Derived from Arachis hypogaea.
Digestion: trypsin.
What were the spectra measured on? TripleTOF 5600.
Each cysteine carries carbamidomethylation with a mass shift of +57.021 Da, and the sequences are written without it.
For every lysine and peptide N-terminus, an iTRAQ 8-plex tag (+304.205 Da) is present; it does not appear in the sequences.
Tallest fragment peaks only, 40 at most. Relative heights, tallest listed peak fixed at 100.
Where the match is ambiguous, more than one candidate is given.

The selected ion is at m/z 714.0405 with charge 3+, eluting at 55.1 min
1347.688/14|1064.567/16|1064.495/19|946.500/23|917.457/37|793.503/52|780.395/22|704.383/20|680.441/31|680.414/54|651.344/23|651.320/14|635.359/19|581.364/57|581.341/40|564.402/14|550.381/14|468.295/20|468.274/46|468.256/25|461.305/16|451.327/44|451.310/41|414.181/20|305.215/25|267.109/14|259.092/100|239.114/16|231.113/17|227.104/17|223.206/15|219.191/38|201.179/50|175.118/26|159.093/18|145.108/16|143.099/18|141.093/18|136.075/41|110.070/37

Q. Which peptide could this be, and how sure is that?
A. YLVLPWFHEFTVER
How sure: 0.99

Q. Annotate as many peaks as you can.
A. 110.070 Imm-H, 136.075 Imm-Y, 159.093 Imm-W, 175.118 y1, 468.274 b1, 581.364 b2, 651.344 y5, 680.441 b3, 780.395 y6, 793.503 b4, 917.457 y7, 1064.495 y8

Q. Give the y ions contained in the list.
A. y1, y5, y6, y7 and y8.

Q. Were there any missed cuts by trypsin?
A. None present.

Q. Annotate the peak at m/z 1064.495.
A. At m/z 1064.495: y8, corresponding to the last 8 residues (FHEFTVER), charge 1+.

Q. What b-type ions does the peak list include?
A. b1, b2, b3 and b4.